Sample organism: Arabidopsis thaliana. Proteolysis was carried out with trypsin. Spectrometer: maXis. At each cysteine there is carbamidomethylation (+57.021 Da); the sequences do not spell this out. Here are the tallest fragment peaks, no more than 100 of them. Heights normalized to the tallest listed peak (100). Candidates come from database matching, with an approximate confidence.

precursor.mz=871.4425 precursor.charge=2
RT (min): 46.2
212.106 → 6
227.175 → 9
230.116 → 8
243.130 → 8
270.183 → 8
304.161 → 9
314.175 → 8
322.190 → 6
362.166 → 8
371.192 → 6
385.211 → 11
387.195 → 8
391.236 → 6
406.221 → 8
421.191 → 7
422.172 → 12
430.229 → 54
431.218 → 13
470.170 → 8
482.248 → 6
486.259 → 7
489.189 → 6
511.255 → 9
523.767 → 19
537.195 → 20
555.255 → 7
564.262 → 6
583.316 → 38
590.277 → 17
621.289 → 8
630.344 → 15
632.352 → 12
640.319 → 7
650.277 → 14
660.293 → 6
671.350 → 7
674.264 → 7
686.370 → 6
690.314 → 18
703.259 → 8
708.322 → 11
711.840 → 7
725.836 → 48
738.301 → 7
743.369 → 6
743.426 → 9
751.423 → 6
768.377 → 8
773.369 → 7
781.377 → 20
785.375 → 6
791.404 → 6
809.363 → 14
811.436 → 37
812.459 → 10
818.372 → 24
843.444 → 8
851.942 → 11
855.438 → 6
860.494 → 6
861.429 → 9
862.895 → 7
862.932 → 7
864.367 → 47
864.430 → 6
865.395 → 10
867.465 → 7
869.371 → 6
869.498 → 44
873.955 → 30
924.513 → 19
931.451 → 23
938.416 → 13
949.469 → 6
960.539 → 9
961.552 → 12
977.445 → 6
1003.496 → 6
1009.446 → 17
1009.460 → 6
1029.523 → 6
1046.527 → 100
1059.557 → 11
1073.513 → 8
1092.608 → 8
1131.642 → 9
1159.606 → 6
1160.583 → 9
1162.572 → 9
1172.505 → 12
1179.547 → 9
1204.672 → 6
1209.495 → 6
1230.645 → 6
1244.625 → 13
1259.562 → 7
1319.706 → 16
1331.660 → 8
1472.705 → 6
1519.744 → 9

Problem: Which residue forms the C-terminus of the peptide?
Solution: It is lysine (K).

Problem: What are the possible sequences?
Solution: RIPTDIDLPAIDCDK
Estimated probability: 0.99
Other possibilities: none close

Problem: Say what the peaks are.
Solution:
406.221  b7^2+
422.172  y3
537.195  y4
583.316  b5
650.277  y5
811.436  b7
818.372  y7
862.932  precursor-NH3^2+
924.513  b8
931.451  y8
1092.608  b10
1472.705  y13

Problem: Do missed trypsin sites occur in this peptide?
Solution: 1 found, after R1.